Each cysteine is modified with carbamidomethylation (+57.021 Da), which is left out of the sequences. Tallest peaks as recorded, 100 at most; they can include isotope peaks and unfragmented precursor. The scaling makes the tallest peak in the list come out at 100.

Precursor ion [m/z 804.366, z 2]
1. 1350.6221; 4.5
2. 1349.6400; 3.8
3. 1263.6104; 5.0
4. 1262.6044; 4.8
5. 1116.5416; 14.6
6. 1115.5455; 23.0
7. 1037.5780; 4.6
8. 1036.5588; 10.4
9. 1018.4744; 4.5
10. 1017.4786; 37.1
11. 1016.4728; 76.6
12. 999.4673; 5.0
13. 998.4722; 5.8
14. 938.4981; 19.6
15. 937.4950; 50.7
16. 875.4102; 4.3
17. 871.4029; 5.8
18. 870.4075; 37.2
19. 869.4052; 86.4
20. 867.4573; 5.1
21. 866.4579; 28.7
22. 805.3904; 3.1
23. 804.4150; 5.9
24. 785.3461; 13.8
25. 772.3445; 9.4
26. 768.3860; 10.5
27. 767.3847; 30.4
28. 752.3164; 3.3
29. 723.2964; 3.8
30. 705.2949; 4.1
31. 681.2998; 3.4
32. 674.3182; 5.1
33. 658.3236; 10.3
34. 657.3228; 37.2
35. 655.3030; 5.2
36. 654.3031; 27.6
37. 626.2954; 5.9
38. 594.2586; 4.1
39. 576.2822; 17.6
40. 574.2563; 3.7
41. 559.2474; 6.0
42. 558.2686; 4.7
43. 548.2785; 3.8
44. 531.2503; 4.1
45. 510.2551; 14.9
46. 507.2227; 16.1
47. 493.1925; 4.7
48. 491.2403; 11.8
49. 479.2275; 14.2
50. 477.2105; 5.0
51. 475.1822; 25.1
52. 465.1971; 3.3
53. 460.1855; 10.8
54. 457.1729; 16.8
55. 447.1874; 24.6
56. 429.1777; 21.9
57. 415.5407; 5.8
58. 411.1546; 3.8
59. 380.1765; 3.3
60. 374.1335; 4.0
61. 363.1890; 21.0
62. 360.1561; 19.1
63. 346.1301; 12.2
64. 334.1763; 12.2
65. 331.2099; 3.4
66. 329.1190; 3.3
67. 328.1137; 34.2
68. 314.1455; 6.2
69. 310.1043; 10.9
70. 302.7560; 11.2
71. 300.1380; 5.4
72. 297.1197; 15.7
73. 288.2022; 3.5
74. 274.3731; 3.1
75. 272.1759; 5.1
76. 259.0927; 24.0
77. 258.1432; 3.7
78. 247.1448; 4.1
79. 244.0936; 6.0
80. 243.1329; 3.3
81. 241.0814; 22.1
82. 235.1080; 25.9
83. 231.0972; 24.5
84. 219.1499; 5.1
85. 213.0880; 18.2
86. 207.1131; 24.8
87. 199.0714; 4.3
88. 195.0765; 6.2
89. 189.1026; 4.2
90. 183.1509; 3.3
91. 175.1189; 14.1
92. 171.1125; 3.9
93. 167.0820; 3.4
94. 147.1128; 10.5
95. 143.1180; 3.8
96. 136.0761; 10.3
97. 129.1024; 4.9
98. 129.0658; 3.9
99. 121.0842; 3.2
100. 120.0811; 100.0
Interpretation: EESFVFPDFFSEK 99%
Elemental formula: C77H102N14O24
Monoisotopic mass: 1606.7191 Da
Backbone bonds with an ion: 10 of 12
Source protein: Large ribosomal subunit protein uL23m (mRpL23, Q9W021)
Taxon: Drosophila melanogaster
Precursor neutral mass: 1606.717 Da
What each peak is:
Imm-F: 120.0811
Imm-F M+1: 121.0842
y1-H2O: 129.1024
y1: 147.1128
int(SF-CO): 207.1131
int(PD): 213.0880
int(FV-CO): 219.1499
a2: 231.0972
int(SF): 235.1080
b2-H2O: 241.0814
int(FV): 247.1448
y2-H2O: 258.1432
b2: 259.0927
b3-H2O: 328.1137
b3-H2O M+1: 329.1190
int(SFV): 334.1763
b3: 346.1301
int(FPD): 360.1561
y3: 363.1890
a4: 465.1971
b4-H2O: 475.1822
b4: 493.1925
int(FPDF): 507.2227
y4: 510.2551
y9 2+: 558.2686
b5-H2O: 574.2563
int(PDFFS): 594.2586
y5: 657.3228
y5 M+1: 658.3236
int(PDFFSE): 723.2964
y6: 772.3445
y7: 869.4052
y7 M+1: 870.4075
y8-H2O: 998.4722
y8-H2O M+1: 999.4673
y8: 1016.4728
y8 M+1: 1017.4786
y8 M+2: 1018.4744
y9: 1115.5455
y9 M+1: 1116.5416
y10: 1262.6044
y10 M+1: 1263.6104
y11: 1349.6400

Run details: The sample derives from Drosophila melanogaster. Sample conditions: material: flight muscle. The digest was prepared with trypsin. Spectra were recorded on Q Exactive HF using HCD fragmentation.